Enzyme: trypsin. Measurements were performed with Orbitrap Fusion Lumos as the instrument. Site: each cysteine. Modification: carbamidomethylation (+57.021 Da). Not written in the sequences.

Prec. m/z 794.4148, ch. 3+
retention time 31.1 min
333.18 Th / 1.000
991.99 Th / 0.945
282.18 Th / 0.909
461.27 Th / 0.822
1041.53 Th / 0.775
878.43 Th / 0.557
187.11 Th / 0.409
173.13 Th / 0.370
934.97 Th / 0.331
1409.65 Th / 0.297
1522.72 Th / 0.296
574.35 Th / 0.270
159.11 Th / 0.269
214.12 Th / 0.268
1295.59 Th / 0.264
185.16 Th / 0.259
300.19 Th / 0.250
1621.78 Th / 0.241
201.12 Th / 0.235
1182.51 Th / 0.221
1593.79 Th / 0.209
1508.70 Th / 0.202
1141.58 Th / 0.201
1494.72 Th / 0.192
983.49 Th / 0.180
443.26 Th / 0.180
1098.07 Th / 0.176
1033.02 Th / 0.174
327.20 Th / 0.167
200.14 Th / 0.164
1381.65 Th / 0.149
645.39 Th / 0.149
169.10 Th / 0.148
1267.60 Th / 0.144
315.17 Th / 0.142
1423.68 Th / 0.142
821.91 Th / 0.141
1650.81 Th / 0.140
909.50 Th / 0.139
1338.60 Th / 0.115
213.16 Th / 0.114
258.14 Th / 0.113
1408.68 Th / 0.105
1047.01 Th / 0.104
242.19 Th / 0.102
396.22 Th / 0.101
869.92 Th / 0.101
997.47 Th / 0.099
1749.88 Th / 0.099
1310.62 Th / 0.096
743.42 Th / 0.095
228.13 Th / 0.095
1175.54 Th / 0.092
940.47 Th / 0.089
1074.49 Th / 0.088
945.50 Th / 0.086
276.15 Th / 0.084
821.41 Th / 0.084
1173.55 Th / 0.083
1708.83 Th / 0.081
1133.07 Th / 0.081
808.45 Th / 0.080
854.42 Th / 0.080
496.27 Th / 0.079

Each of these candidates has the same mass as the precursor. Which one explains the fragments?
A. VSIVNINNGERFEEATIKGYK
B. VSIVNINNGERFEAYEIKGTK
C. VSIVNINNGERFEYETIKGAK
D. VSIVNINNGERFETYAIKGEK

VSIVNINNGERFETYAIKGEK (D).

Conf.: 99%
Matched peaks: 276.15 = y2, 333.18 = y3, 461.27 = y4, 574.35 = y5, 645.39 = y6, 808.45 = y7, 909.50 = y8, 821.41 = y14(2+), 878.43 = y15(2+), 934.97 = y16(2+), 991.99 = y17(2+), 1041.53 = y18(2+), 1098.07 = y19(2+), 1141.58 = y20(2+), 187.11 = b2, 300.19 = b3, 258.14 = y2-H2O, 315.17 = y3-H2O, 443.26 = y4-H2O, 869.92 = y15-NH3(2+), 983.49 = y17-NH3(2+), 1033.02 = y18-NH3(2+), 1133.07 = y20-NH3(2+), 169.10 = b2-H2O, 282.18 = b3-H2O, 496.27 = b5-NH3, 159.11 = a2, 173.13 = internal-SI-CO, 185.16 = internal-IV-CO, 200.14 = internal-NI-CO, 201.12 = internal-SI, 213.16 = internal-IV, 214.12 = internal-VN, 228.13 = internal-NI, 242.19 = internal-IK, 327.20 = internal-IVN, 821.91 = y14(2+)+i